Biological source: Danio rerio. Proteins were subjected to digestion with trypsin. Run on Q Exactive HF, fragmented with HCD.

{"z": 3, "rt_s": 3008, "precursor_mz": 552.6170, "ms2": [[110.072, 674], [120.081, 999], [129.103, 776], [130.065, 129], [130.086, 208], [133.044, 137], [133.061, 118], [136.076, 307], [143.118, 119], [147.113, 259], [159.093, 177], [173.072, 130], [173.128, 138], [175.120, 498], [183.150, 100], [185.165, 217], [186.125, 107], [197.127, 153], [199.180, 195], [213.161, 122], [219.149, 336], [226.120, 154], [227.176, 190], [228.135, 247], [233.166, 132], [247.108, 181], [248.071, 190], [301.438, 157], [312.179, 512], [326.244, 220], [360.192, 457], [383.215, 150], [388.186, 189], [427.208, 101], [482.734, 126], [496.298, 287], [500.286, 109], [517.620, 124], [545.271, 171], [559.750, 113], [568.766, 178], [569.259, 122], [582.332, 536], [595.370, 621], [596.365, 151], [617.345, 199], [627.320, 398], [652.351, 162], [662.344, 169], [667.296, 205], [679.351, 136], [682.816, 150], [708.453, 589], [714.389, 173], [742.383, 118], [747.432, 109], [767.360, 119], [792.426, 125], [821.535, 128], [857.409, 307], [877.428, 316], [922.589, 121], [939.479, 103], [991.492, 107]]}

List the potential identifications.
SC[Carbamidomethyl]C[Carbamidomethyl]PTQTLLVIAHR [firm]

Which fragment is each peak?
175.12	y1+
312.18	y2+
383.22	y3+
496.30	y4+
595.37	y5+
708.45	y6+
821.54	y7+
922.59	y8+
248.07	b2+
326.24	internal LLV
110.07	H immonium
133.04	C(cam) immonium

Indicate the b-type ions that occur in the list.
b2.

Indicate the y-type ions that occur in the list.
y1, y2, y3, y4, y5, y6, y7 and y8.